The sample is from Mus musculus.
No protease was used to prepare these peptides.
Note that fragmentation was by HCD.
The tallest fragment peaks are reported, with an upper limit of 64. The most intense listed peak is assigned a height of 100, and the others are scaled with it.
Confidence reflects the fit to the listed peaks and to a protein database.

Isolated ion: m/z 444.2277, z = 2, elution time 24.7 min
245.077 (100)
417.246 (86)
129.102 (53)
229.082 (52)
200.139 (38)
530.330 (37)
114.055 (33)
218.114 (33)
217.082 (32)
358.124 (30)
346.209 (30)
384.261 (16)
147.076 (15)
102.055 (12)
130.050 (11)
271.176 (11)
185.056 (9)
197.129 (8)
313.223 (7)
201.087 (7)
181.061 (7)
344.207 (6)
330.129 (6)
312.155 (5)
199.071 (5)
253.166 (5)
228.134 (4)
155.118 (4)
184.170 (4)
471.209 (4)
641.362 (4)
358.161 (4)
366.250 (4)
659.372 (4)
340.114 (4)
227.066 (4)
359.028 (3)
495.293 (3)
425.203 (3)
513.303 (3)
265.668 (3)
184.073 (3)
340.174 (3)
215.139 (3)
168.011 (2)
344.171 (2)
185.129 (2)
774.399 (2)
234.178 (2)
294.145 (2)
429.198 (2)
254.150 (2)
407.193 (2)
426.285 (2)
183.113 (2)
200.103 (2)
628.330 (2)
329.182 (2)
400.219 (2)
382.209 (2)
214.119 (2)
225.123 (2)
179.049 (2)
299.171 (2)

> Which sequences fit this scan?
* (ac)-ADEIAKAQ (confidence 0.99)

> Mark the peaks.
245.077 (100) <internal-DE>
417.246 (86) <y4>
129.102 (53) <?>
229.082 (52) <b2>
200.139 (38) <internal-AK>
530.330 (37) <y5>
114.055 (33) <b1>
218.114 (33) <y2>
217.082 (32) <internal-DE-CO>
358.124 (30) <b3>
346.209 (30) <y3>
384.261 (16) <internal-IAKA>
147.076 (15) <y1>
102.055 (12) <Imm-E>
130.050 (11) <y1-NH3>
271.176 (11) <internal-AKA>
185.056 (9) <?>
197.129 (8) <?>
313.223 (7) <internal-IAK>
201.087 (7) <a2>
181.061 (7) <?>
344.207 (6) <?>
330.129 (6) <a3>
312.155 (5) <?>
199.071 (5) <?>
253.166 (5) <?>
228.134 (4) <?>
155.118 (4) <?>
184.170 (4) <?>
471.209 (4) <b4>
641.362 (4) <y6-H2O>
358.161 (4) <internal-DEI>
366.250 (4) <?>
659.372 (4) <y6>
340.114 (4) <b3-H2O>
227.066 (4) <internal-DE-H2O>
359.028 (3) <?>
495.293 (3) <?>
425.203 (3) <?>
513.303 (3) <y5-NH3>
265.668 (3) <y5++>
184.073 (3) <?>
340.174 (3) <?>
215.139 (3) <?>
168.011 (2) <?>
344.171 (2) <?>
185.129 (2) <internal-IA>
774.399 (2) <y7>
234.178 (2) <?>
294.145 (2) <?>
429.198 (2) <internal-DEIA>
254.150 (2) <?>
407.193 (2) <?>
426.285 (2) <?>
183.113 (2) <?>
200.103 (2) <y2-H2O>
628.330 (2) <?>
329.182 (2) <y3-NH3>
400.219 (2) <y4-NH3>
382.209 (2) <?>
214.119 (2) <?>
225.123 (2) <?>
179.049 (2) <?>
299.171 (2) <?>

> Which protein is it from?
Adenosine 5'-monophosphoramidase HINT1 (Hint1, P70349), residues 2 to 9.

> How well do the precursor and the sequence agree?
The error is +1.4 ppm relative to the theoretical m/z of 444.2271.

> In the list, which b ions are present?
b1, b2, b3 and b4.

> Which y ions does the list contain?
y1, y2, y3, y4, y5, y6 and y7.